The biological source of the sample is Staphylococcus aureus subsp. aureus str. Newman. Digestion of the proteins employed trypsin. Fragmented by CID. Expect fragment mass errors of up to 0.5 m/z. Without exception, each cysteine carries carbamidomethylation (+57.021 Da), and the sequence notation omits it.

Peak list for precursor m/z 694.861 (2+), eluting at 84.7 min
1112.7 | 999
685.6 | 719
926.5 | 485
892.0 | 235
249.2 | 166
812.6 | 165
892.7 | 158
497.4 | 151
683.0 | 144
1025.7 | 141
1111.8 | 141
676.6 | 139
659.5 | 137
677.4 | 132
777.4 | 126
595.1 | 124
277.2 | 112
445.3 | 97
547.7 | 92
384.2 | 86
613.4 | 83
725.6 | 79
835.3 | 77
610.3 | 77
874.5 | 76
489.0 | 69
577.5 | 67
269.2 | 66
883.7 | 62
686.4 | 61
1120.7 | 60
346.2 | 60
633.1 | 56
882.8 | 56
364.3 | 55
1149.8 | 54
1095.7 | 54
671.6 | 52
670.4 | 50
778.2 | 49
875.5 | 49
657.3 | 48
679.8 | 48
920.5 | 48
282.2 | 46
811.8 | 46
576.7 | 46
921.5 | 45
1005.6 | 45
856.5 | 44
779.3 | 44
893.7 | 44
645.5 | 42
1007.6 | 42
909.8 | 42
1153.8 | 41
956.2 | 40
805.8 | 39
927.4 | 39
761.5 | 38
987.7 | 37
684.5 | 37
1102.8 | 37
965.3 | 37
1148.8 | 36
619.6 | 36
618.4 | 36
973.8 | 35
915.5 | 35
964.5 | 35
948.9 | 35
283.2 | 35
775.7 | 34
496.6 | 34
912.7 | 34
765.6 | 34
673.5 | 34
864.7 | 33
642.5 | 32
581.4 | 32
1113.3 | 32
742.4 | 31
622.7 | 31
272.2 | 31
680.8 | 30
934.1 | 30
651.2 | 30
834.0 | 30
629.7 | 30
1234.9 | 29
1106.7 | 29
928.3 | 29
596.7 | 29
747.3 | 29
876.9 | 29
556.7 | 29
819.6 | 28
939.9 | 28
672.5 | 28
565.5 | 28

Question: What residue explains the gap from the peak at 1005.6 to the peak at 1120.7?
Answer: The peaks are 115.1 apart, matching aspartate (D) with residue mass 115.0.

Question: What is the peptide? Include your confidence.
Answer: YLSVNSDILDNK(+8.01) - 99%

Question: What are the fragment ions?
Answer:
* 269.2 = y2+ +NK(+8.01)
* 384.2 = y3+ +D
* 497.4 = y4+ +L
* 725.6 = y6+ +DI
* 812.6 = y7+ +S
* 926.5 = y8+ +N
* 1025.7 = y9+ +V
* 1112.7 = y10+ +S
* 613.4 = y11++ +L
* 277.2 = b2+ +YL
* 364.3 = b3+ +S
* 577.5 = b5+ +VN
* 892.7 = b8+ +SDI
* 1005.6 = b9+ +L
* 1120.7 = b10+ +D
* 1007.6 = y9-H2O+
* 346.2 = b3-H2O+
* 445.3 = b4-H2O+
* 761.5 = b7-H2O+
* 874.5 = b8-H2O+
* 987.7 = b9-H2O+
* 249.2 = a2+
* 685.6 = p-H2O++
* 893.7 = b8+ iso1
* 927.4 = y8+ iso1